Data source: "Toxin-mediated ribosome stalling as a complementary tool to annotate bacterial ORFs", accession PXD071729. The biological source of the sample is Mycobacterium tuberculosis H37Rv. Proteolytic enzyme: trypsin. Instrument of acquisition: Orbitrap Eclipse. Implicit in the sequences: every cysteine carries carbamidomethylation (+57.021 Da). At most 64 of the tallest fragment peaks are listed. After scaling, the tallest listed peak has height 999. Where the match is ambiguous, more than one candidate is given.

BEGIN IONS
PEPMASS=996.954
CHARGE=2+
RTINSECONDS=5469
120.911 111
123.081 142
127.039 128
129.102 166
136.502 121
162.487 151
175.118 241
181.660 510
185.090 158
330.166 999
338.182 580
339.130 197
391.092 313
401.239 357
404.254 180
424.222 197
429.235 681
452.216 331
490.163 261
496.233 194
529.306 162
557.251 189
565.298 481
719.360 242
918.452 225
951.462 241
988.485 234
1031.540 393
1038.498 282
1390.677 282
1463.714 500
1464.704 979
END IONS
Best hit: VCDDLCAQLQADAEGVTK
Confidence: 90%
Runners-up: n/a
Elemental formula: C80H133N23O32S2; Explained intensity: 17%; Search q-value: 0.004; Protein match: Arginine biosynthesis bifunctional protein ArgJ (argJ, P9WPZ3); Protein positions: 267-284; Protein's organism: Mycobacterium tuberculosis; Measured neutral mass: 1991.893 Da
Peak assignments:
- y10, 1031.54
- y13, 1390.68
- b4, 490.16
- y7, 719.36
- y9, 918.45
- y4, 404.25
- y1-H2O, 129.10